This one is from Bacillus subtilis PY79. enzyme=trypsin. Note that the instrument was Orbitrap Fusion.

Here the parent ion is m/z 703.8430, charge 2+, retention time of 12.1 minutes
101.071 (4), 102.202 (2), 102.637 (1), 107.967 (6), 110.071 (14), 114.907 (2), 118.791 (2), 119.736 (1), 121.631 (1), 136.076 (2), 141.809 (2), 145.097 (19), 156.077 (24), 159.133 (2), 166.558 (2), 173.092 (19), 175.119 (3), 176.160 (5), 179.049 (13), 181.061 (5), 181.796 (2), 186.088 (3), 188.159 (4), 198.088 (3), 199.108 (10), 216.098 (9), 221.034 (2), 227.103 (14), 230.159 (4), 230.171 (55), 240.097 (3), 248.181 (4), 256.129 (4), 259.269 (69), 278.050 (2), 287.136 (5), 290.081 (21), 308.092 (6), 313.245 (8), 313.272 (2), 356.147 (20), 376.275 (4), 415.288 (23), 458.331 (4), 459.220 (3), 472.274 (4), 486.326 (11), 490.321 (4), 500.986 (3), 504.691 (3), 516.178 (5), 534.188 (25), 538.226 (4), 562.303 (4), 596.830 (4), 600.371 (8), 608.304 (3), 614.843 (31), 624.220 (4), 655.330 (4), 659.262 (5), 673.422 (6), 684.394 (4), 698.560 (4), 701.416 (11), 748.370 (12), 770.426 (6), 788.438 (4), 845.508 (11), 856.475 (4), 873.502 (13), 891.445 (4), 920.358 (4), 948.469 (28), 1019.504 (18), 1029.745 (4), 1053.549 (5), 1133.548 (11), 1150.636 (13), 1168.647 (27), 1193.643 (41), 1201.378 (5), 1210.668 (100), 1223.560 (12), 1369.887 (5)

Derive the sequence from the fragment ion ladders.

The precursor's neutral mass is 1405.671 Da, given m/z 703.8430 and charge 2+.

The y ladder begins at 19.018 (water plus a proton) and is read from the C-terminus:
y1 179.049: +160.031 = C(+57.02)
y2 308.092: +129.043 = E
y4 534.188: +226.096 = a gap that could be E + P
y5 891.445: +357.257 = K(+229.16)
y6 948.469: +57.024 = G
y7 1019.504: +71.035 = A
y8 1133.548: +114.044 = N
Spacing between the final y ion and MH+: 273.13 = a gap that could be C(+57.02) + L/I, or S + W

b ions: N-terminus first, starting mass one proton (1.007):
b2 173.092: +172.085 = a gap that could be A + T
b? 459.220: +286.128 = an unassigned stretch
b? 873.502: +414.282 = a gap that could be G + K(+229.16)

The complement of y 1133.548 lies 101.05 from b 173.092: T

These steps get as far as {172.085}TNAGK(tmt){226.096}EC(cam), leaving the gaps open.

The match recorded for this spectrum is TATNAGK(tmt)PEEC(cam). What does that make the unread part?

- TA: calculated 172.085, observed 172.085
- PE: calculated 226.095, observed 226.096
The peptide's calculated mass is 1405.671 Da.

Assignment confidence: 99%
Annotated peaks: 145.10 (a2) | 173.09 (b2) | 179.05 (y1) | 230.17 (cleaved tag) | 256.13 (b3-18) | 287.14 (int ATN) | 290.08 (y2-18) | 308.09 (y2) | 356.15 (int PEE) | 459.22 (b5) | 486.33 (int AGK(tmt)) | 516.18 (y4-18) | 534.19 (y4) | 600.37 (int NAGK(tmt)) | 845.51 (a7) | 856.48 (b7-17) | 873.50 (b7) | 891.45 (y5) | 948.47 (y6) | 1019.50 (y7) | 1133.55 (y8)